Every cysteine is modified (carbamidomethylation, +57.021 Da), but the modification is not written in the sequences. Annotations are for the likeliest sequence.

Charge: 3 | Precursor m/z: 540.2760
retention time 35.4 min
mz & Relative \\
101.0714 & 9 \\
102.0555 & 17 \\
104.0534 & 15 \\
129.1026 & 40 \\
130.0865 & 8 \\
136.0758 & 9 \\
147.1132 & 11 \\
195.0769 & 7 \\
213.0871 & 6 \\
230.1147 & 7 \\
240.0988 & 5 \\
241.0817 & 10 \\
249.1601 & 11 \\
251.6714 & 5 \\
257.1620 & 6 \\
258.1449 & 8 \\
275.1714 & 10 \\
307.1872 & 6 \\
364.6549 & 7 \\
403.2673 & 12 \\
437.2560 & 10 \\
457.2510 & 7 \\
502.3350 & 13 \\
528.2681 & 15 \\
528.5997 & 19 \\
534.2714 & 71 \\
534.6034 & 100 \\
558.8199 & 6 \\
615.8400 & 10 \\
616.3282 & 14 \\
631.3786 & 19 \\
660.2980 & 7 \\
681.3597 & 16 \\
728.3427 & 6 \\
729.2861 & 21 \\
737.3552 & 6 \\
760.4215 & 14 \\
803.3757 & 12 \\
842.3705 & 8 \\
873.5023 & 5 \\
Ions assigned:
  534.60 precursor-NH3+++
  534.27 precursor-H2O+++
  129.10 y1-H2O
  729.29 b6-NH3
  631.38 y5
  102.06 imm E
  681.36 y11++
  104.05 imm M
  760.42 y6
  502.34 y4
  403.27 y3
  147.11 y1
  275.17 y2
  437.26 y7++
  241.08 b2-NH3
  615.84 y10++
  101.07 a1
  258.14 y2-NH3
  842.37 b7-NH3
  130.09 y1-NH3
  364.65 b6-H2O++
  230.11 a2
  558.82 y9++
  307.19 y5-H2O++
  728.34 b12-NH3++
  257.16 y2-H2O
  251.67 y4++
  873.50 y7
  240.10 b2-H2O
Top candidate: QEMNKDLEEVKQK [confident]
Mods: none | Calculated monoisotopic mass: 1617.8032 Da | Error: +1.8 ppm | Matched intensity: 81% | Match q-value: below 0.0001

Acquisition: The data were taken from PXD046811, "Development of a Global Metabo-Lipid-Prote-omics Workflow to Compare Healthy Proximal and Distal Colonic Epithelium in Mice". Taxonomy: Mus musculus. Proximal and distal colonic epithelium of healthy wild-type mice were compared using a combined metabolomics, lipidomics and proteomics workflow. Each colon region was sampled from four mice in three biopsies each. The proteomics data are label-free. Conditions of this sample: genotype: wild type; health: healthy. Proteolysis: trypsin. Fragmentation was carried out by HCD, with Q Exactive HF-X as the instrument.